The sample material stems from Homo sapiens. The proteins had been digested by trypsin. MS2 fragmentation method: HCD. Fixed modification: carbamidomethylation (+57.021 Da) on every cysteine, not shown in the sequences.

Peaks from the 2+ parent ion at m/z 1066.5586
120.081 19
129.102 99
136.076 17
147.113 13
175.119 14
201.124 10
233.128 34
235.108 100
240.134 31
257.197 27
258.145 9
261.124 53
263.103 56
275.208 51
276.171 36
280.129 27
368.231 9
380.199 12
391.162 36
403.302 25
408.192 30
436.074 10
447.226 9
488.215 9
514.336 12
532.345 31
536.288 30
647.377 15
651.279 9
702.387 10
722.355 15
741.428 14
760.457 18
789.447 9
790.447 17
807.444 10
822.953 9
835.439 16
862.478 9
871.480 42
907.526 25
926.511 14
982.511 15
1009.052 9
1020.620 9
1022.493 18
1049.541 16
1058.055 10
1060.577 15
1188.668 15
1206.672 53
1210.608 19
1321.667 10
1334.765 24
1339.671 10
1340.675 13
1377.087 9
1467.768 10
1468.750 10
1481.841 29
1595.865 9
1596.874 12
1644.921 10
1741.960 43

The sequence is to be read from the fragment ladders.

Given a precursor m/z of 1066.5586 and a charge of 2+, the neutral mass equals 2131.103 Da.

The y series goes from the C-terminus, and its starting value is water plus a proton (19.018):
y1 147.113: +128.095 = K
y2 275.208: +128.095 = K
y3 403.302: +128.094 = K
y4 532.345: +129.043 = E
y5 647.377: +115.032 = D
y6 760.457: +113.080 = L/I
y7 907.526: +147.069 = F
y8 1020.620: +113.094 = L/I
y10 1206.672: +186.052 = a gap that fits A + D, or E + G (order open)
y11 1334.765: +128.093 = K
y12 1481.841: +147.076 = F
y13 1644.921: +163.080 = Y
y14 1741.960: +97.039 = P
Delta mass, final y ion to intact peptide (MH+): 390.15 = unidentified residues

The b series goes from the N-terminus, and its starting value is a proton (1.007):
b2 263.103: +262.096 = a gap that fits D + F, or M + M (order open)
b3 391.162: +128.059 = Q
b4 488.215: +97.053 = P
b5 651.279: +163.064 = Y

What the steps support is (262.096 Da)QPYFK(186.052 Da)LFLDEKKK; they leave the rest open. Each L may be isoleucine.

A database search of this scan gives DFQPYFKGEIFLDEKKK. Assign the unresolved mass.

262.096 Da is DF, whose residues add up to 262.095.
186.052 Da is GE, whose residues add up to 186.064.
Its calculated mass is 2131.099 Da, and the precursor gives 2131.103.

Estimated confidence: almost certain
Fragment matches: y1 = 147.113; y2 = 275.208; y3 = 403.302; y4 = 532.345; y5 = 647.377; y6 = 760.457; y7 = 907.526; y8 = 1020.620; y10 = 1206.672; y11 = 1334.765; y12 = 1481.841; y12++ = 741.428; y13 = 1644.921; y13++ = 822.953; y14 = 1741.960; y14++ = 871.480; y16++ = 1009.052; b2 = 263.103; b3 = 391.162; b4 = 488.215; b5 = 651.279; y1-H2O = 129.102; y2-H2O = 257.197; y4-H2O = 514.336; y10-H2O = 1188.668; y14-H2O++ = 862.478; y15-H2O++ = 926.511; a2 = 235.108; p-NH3++ = 1058.055; int PY-CO = 233.128; int EK-H2O = 240.134; int EK = 258.145; int PY = 261.124; int FK = 276.171; int PYF = 408.192; int GEIF = 447.226; int PYFK = 536.288; int PYFKGE = 722.355; F immonium = 120.081; Y immonium = 136.076